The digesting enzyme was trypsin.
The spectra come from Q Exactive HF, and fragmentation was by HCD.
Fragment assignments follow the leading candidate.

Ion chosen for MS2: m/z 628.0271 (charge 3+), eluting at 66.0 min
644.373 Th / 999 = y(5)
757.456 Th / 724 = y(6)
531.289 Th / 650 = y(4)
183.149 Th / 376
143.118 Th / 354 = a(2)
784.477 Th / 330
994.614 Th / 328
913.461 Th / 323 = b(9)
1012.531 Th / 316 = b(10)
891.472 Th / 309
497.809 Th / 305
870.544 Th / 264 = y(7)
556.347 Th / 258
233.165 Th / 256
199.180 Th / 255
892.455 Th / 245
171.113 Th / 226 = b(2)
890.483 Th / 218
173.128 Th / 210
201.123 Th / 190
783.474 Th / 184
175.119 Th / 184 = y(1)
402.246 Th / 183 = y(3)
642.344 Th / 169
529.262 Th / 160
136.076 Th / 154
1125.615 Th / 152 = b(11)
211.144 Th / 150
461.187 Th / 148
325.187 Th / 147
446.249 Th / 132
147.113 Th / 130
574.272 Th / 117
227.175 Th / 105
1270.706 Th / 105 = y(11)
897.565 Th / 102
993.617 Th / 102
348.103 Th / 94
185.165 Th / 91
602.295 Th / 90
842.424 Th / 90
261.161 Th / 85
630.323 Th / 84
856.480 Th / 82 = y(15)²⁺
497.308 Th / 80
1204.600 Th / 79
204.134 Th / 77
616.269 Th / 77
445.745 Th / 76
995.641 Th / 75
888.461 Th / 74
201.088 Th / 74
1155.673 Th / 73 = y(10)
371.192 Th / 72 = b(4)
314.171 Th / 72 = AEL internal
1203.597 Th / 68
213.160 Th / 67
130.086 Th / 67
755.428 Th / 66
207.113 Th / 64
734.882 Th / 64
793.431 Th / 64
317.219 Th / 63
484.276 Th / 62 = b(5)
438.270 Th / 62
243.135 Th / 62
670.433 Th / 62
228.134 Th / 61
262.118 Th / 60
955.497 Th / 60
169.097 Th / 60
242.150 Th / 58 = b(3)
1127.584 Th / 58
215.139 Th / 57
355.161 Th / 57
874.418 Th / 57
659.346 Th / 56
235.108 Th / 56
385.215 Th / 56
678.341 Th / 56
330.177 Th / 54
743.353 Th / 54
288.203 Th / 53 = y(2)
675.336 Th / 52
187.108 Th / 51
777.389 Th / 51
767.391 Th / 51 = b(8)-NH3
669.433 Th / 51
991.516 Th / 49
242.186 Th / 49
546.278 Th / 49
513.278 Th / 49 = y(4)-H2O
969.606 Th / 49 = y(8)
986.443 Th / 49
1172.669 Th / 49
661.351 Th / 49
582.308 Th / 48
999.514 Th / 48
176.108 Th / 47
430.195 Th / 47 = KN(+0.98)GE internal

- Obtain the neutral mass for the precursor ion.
  1881.059 Da = 3 × (m/z − 1.00728).

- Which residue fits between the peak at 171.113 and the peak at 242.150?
  The distance between the peaks is 71.037, which fits the residue mass of alanine (A), 71.037.

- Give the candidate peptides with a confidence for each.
  AVAELKN(+0.98)GEVLLLENLR
Certainty: very high, 98%
Could also be: nothing close

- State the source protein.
  Phosphoglycerate kinase (pgk, A0A1H4L2Y0, Maribacter dokdonensis), residues 101 to 117.